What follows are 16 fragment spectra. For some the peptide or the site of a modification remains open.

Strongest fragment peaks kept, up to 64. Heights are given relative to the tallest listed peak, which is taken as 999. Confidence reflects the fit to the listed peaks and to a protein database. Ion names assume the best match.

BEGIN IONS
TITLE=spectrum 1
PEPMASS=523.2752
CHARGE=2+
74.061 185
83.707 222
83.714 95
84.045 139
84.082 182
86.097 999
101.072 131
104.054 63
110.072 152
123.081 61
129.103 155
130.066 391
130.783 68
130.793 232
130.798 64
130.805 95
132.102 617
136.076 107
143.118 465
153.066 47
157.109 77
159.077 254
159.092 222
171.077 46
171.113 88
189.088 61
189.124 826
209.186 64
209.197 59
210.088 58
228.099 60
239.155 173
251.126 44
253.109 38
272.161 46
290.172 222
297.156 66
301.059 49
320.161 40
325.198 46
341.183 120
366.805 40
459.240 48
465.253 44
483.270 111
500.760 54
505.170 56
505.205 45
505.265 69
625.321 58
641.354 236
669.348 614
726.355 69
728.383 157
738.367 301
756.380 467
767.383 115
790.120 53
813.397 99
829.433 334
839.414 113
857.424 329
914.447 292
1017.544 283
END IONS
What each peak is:
132.102 y_1 +L
189.124 y_2 +G
290.172 y_3 +T
325.198 b_3 +APR
483.270 b_5 +GT
669.348 b_6 +W
756.380 b_7 +S
857.424 b_8 +T
914.447 b_9 +G
171.113 y_2-H2O
272.161 y_3-H2O
465.253 b_5-H2O
738.367 b_7-H2O
839.414 b_8-H2O
641.354 a_6
728.383 a_7
829.433 a_8
159.077 GT internal
171.077 ST-H2O internal
189.088 ST internal
74.061 Imm-T
86.097 Imm-L/I
159.092 Imm-W
Leading candidate: APRGTWSTGL
Certainty: confident
Calculated mass: 1044.5352 Da
Error: +0.6 ppm
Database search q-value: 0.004
Source protein: Polyglutamine-binding protein 1 (PQBP1, O60828)
Position in protein: 212-221

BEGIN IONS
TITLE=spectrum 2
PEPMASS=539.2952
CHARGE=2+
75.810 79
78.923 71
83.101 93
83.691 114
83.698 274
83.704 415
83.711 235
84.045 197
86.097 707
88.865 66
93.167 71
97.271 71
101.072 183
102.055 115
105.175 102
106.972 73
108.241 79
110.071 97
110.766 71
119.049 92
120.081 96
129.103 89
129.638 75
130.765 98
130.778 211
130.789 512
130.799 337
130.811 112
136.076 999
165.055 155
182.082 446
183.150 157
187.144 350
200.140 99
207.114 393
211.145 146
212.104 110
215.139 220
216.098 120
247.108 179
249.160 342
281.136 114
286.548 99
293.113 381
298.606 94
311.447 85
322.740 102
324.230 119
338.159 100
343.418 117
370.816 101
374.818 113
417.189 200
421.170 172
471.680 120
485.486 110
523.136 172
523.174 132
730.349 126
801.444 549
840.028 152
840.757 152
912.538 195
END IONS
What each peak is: nothing assigned
Leading candidate: unassigned

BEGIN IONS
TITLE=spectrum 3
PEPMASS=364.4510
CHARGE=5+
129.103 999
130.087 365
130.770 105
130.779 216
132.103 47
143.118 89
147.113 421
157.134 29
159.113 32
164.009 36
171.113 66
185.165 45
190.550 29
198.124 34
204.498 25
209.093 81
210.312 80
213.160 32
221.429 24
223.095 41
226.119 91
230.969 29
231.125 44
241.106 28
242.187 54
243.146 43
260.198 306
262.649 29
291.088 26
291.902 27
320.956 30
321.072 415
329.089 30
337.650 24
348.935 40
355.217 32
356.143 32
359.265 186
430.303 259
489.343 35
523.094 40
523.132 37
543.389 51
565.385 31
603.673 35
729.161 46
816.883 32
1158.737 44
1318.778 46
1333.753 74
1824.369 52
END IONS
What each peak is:
147.113 y_1 +K
260.198 y_2 +L
359.265 y_3 +V
430.303 y_4 +A
543.389 y_5 +L
243.146 b_2 +KN
129.103 y_1-H2O
130.087 y_1-NH3
242.187 y_2-H2O
226.119 b_2-NH3
Leading candidate: KNKHKRKKVKLAVLK
Certainty: probable
Calculated mass: 1817.2203 Da
Error: -0.9 ppm
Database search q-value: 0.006
Source protein: Ubiquitin-ribosomal protein eS31 fusion protein (RPS27A, P62979)
Position in protein: 90-104

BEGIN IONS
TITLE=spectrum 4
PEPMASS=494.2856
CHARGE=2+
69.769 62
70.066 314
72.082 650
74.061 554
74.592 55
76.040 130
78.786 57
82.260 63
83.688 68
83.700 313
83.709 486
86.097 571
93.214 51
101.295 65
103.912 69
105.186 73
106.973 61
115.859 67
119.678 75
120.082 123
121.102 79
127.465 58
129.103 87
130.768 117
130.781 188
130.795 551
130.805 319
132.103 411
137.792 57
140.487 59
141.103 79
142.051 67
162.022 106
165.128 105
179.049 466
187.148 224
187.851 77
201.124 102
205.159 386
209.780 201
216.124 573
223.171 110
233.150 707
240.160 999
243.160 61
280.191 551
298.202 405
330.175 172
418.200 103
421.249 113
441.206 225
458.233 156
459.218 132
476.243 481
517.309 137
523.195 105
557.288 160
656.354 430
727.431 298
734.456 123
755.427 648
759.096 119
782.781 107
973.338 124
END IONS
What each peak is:
132.103 y_1 +L
233.150 y_2 +T
557.288 b_4
656.354 b_5 +V
755.427 b_6 +V
727.431 a_6
72.082 Imm-V
74.061 Imm-T
86.097 Imm-L/I
Leading candidate: KYHQVVTL
Certainty: likely

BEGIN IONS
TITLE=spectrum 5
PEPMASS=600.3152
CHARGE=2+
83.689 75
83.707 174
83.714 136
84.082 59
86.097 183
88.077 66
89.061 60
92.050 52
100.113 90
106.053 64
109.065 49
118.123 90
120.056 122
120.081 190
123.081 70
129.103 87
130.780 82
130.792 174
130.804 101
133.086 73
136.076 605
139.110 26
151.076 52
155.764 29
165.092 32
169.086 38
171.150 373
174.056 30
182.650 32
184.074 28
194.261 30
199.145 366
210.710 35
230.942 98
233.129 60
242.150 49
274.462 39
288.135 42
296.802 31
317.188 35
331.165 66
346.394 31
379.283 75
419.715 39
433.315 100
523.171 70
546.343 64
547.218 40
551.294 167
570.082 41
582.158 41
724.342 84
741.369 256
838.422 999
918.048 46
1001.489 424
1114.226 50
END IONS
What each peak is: nothing assigned
Leading candidate: unidentified

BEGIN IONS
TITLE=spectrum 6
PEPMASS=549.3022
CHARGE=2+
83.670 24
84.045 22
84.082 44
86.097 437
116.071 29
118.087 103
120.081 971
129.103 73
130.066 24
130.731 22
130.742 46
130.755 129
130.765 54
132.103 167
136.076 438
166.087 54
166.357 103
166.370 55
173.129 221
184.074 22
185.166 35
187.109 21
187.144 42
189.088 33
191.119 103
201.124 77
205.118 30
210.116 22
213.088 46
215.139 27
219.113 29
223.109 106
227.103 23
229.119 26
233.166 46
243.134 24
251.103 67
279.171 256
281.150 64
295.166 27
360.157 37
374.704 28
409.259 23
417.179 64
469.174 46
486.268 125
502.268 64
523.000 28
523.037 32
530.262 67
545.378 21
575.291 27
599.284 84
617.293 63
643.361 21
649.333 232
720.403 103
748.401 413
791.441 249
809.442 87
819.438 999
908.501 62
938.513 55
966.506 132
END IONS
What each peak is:
132.103 y_1 +L
279.171 y_2 +F
486.268 b_4
649.333 b_5 +Y
748.401 b_6 +V
374.704 b_6^2
819.438 b_7 +A
966.506 b_8 +F
720.403 a_6
791.441 a_7
938.513 a_8
187.144 LT-CO internal
191.119 AF-CO internal
215.139 LT internal
219.113 AF internal
86.097 Imm-L/I
120.081 Imm-F
136.076 Imm-Y
Leading candidate: RLTDYVAFL
Certainty: probable
Calculated mass: 1096.5917 Da
Error: -1.7 ppm
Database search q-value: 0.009
Source protein: COP9 signalosome complex subunit 8 (COPS8, Q99627)
Position in protein: 199-207

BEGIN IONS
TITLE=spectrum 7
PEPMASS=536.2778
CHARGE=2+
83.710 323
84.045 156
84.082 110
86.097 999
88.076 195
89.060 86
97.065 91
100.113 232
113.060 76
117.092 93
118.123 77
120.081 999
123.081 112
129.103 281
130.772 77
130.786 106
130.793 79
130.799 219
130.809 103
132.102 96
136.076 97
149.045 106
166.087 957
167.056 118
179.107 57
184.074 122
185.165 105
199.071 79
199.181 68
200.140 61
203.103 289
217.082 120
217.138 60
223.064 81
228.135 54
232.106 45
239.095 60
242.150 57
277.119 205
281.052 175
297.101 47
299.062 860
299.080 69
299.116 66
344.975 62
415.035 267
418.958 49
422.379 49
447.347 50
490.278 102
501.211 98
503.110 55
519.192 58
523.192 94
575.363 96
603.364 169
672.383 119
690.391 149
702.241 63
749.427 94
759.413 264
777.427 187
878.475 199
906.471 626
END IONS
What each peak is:
166.087 y_1 +F
490.278 b_4
603.364 b_5 +L
690.391 b_6 +S
777.427 b_7 +S
906.471 b_8 +E
277.119 y_2-H2O
672.383 b_6-H2O
759.413 b_7-H2O
878.475 a_8
199.071 SE-H2O internal
217.082 SE internal
84.045 Imm-E-H2O
86.097 Imm-L/I
120.081 Imm-F
Leading candidate: RVFSLSSEF
Certainty: probable
Calculated mass: 1070.5397 Da
Error: +1.3 ppm
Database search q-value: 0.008
Source protein: U5 small nuclear ribonucleoprotein 200 kDa helicase (SNRNP200, O75643)
Position in protein: 1016-1024

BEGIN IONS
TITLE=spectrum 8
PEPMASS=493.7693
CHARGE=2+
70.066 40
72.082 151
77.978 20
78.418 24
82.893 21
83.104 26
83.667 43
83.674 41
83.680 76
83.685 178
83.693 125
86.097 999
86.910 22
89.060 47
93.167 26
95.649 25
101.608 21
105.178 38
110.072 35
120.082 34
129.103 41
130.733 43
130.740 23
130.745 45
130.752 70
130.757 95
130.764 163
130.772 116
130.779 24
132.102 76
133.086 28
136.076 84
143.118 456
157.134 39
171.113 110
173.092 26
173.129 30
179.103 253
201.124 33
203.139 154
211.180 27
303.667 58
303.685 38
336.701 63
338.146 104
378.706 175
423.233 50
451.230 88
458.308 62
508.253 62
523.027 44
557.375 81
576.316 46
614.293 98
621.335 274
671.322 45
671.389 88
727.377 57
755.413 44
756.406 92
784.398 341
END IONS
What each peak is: nothing assigned
Leading candidate: unidentified

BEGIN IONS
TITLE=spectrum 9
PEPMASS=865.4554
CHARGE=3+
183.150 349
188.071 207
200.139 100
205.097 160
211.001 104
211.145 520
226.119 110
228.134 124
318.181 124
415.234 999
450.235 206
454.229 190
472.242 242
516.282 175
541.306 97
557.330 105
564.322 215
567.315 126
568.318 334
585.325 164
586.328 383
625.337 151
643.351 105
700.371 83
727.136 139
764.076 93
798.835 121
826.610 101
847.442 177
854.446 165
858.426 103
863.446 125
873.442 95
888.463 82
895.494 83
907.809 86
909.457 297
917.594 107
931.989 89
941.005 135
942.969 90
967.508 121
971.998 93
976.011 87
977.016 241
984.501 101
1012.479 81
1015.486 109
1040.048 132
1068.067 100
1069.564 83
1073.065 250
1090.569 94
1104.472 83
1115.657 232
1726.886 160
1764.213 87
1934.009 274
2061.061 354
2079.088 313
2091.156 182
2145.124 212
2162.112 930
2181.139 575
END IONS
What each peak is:
205.097 y_1 +W
318.181 y_2 +L
415.234 y_3 +P
516.282 y_4 +T
228.134 b_2 +QV
976.011 b_19^2
2079.088 b_20 +Q
1040.048 b_20^2
1090.569 b_21^2 +T
931.989 b_18-NH3^2
1934.009 b_19-NH3
967.508 b_19-NH3^2
2061.061 b_20-H2O
2162.112 b_21-H2O
200.139 a_2
Leading candidate: QVGGLPKKSVPQPEFSEAAQTPLW
Certainty: probable
Calculated mass: 2593.3540 Da
Error: -3.7 ppm
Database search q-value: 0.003
Source protein: PML-RARA-regulated adapter molecule 1 (PRAM1, Q96QH2)
Position in protein: 232-255

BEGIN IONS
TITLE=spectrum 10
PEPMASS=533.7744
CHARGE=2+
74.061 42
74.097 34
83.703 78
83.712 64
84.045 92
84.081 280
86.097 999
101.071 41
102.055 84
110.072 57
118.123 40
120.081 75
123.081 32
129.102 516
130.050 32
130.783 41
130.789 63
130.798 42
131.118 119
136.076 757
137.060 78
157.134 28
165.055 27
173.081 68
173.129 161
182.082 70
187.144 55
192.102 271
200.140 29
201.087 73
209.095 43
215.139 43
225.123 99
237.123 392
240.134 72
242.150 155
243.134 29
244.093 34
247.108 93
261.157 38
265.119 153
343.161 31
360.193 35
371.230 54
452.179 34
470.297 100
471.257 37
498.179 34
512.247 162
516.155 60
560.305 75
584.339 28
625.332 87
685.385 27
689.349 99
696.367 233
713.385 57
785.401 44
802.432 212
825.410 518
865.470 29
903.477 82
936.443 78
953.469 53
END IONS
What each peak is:
560.305 y_5
689.349 y_6 +E
802.432 y_7 +L
903.477 y_8 +T
265.119 b_2 +YT
201.087 y_2-H2O
785.401 y_7-NH3
247.108 b_2-H2O
360.193 b_3-H2O
237.123 a_2
343.161 VNE internal
371.230 LEK internal
470.297 LEKV internal
471.257 EKVN internal
74.061 Imm-T
84.045 Imm-E-H2O
84.081 Imm-K-NH3
86.097 Imm-L/I
102.055 Imm-E
136.076 Imm-Y
Leading candidate: YTLEKVNEA
Certainty: probable
Calculated mass: 1065.5342 Da
Error: +0.0 ppm
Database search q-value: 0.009
Source protein: Zinc finger E-box-binding homeobox 2 (ZEB2, O60315)
Position in protein: 528-536

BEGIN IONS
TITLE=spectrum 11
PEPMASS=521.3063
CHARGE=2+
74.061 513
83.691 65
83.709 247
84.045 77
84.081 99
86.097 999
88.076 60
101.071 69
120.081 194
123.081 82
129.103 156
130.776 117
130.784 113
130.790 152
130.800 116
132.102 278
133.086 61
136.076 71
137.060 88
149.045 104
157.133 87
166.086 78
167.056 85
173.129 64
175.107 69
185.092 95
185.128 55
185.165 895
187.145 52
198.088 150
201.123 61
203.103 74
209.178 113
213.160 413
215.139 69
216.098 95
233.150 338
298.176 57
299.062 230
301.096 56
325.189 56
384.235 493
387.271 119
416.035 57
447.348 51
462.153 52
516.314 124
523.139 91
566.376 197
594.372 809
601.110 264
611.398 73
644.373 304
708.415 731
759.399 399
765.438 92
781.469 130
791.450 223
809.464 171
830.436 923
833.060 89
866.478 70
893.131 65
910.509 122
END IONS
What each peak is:
132.102 y_1 +L
233.150 y_2 +T
384.235 b_3 +RLN
594.372 b_5 +PI
708.415 b_6 +N
809.464 b_7 +T
910.509 b_8 +T
215.139 y_2-H2O
791.450 b_7-H2O
566.376 a_5
781.469 a_7
325.189 LNP internal
74.061 Imm-T
86.097 Imm-L/I
Leading candidate: RLNPINTTL
Certainty: probable
Calculated mass: 1040.5978 Da
Error: +0.2 ppm
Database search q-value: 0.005
Source protein: Protein NDRG3 (NDRG3, Q9UGV2)
Position in protein: 276-284

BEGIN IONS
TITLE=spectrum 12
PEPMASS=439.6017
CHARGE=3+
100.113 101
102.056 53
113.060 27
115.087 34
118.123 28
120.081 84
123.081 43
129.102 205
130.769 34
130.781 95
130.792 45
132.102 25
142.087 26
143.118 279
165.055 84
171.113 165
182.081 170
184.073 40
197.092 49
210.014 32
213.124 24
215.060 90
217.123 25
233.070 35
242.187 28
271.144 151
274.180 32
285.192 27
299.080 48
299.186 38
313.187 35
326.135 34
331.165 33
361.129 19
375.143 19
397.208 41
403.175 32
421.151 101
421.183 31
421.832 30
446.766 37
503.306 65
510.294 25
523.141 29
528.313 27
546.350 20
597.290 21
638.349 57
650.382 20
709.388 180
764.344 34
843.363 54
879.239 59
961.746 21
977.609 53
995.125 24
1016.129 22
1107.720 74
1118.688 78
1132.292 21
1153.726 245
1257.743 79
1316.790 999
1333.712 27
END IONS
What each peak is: nothing assigned
Leading candidate: no reliable match

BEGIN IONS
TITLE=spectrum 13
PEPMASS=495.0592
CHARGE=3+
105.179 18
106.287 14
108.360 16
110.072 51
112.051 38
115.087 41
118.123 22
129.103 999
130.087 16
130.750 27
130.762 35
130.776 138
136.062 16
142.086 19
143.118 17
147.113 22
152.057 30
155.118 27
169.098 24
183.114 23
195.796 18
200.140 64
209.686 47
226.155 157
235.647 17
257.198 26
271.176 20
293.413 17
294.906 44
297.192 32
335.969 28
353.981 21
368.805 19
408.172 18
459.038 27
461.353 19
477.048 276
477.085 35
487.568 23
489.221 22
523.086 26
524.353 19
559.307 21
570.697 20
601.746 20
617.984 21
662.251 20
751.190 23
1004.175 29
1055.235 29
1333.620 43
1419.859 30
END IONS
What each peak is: nothing assigned
Leading candidate: none found

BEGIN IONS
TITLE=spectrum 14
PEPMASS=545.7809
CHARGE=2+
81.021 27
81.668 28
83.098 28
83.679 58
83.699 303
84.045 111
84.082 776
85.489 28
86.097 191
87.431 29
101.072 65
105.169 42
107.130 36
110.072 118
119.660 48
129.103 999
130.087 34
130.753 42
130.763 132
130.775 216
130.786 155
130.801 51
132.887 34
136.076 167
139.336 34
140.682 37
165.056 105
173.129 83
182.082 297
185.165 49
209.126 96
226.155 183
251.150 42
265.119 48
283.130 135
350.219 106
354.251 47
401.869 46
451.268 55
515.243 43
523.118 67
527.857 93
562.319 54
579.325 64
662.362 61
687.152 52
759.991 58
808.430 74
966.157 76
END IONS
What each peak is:
182.082 y_1 +Y
283.130 y_2 +T
350.219 b_3 +VIH
451.268 b_4 +T
579.325 b_5 +Q
808.430 b_7 +TQ
265.119 y_2-H2O
662.362 b_6-H2O
185.165 a_2
84.045 Imm-Q-NH3
86.097 Imm-L/I
101.072 Imm-Q
110.072 Imm-H
136.076 Imm-Y
Leading candidate: VIHTQTQTY
Certainty: probable
Calculated mass: 1089.5455 Da
Error: +1.6 ppm
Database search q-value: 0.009
Source protein: SH3 domain-containing protein 21 (SH3D21, A4FU49)
Position in protein: 632-640

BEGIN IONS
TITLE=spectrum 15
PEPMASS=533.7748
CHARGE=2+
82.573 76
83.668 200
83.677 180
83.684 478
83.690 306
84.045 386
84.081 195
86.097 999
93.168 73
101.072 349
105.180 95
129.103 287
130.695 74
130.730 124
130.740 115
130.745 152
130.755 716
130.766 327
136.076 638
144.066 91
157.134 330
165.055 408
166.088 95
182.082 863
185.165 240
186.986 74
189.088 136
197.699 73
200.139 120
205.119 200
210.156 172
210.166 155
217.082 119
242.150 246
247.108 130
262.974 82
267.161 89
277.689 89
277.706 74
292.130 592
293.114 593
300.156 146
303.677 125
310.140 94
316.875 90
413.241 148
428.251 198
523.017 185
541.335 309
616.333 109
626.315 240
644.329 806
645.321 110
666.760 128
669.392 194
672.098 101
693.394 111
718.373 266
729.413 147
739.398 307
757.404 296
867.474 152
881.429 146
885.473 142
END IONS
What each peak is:
182.082 y_1 +Y
310.140 y_2 +Q
242.150 b_2 +QL
428.251 b_4 +VS
541.335 b_5 +I
757.404 b_7 +TD
885.473 b_8 +Q
292.130 y_2-H2O
293.114 y_2-NH3
739.398 b_7-H2O
101.072 a_1
729.413 a_7
84.045 Imm-Q-NH3
86.097 Imm-L/I
136.076 Imm-Y
Leading candidate: QLVSITDQY
Certainty: probable
Other possibilities: DTKEGILQY (unlikely)
Another sequence also explains some of the peaks.
Calculated mass: 1065.5342 Da
Error: +0.8 ppm
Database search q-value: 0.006
Source protein: Secretory phospholipase A2 receptor (PLA2R1, Q13018)
Position in protein: 1148-1156

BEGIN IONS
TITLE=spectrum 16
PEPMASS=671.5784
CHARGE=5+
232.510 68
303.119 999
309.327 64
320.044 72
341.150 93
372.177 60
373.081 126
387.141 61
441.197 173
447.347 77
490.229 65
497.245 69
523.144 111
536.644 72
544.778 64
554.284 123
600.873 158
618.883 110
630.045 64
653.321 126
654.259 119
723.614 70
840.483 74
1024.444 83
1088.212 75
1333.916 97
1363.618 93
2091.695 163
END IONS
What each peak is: nothing assigned
Leading candidate: no reliable match

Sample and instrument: The sample originates from Homo sapiens. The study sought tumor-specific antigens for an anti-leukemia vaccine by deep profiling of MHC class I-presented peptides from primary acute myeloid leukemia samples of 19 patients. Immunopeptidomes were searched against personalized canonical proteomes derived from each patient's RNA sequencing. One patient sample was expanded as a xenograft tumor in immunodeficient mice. Which protease was used? None; the peptides were measured undigested. The mass spectrometer used for acquisition was Q Exactive HF.